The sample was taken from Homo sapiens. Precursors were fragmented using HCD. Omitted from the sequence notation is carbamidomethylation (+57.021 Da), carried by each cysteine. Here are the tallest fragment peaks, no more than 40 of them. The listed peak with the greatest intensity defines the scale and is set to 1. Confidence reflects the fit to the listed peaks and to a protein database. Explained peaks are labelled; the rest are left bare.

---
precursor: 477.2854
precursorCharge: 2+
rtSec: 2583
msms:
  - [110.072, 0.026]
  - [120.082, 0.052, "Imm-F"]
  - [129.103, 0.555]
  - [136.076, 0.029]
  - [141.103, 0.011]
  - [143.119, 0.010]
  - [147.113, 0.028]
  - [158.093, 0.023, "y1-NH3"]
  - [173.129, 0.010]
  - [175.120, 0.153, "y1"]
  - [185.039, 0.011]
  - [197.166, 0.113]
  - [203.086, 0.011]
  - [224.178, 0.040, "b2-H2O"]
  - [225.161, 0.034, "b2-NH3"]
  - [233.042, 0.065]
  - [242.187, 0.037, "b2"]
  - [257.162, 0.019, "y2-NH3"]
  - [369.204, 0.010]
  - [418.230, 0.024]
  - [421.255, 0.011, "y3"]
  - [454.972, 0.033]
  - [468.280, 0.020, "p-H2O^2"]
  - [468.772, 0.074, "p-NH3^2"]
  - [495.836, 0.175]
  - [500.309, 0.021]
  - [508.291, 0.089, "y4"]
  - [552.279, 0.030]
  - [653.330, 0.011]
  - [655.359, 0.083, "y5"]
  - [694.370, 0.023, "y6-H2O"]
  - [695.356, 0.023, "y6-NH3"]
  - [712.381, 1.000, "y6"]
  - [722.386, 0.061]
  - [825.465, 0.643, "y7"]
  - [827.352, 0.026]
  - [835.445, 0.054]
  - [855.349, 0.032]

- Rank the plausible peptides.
  KLGFSFVR [99%]

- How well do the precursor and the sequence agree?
  The theoretical value, m/z 477.2820, yields a relative error of +7.1 ppm.

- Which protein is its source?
  C-Jun-amino-terminal kinase-interacting protein 3 (MAPK8IP3, Q9UPT6), residues 1139 to 1146; the same sequence is also encoded elsewhere (other genes: 1).

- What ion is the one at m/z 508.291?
  m/z: 508.291 | Ion: y4 | Description: the last 4 residues (SFVR), charge 1+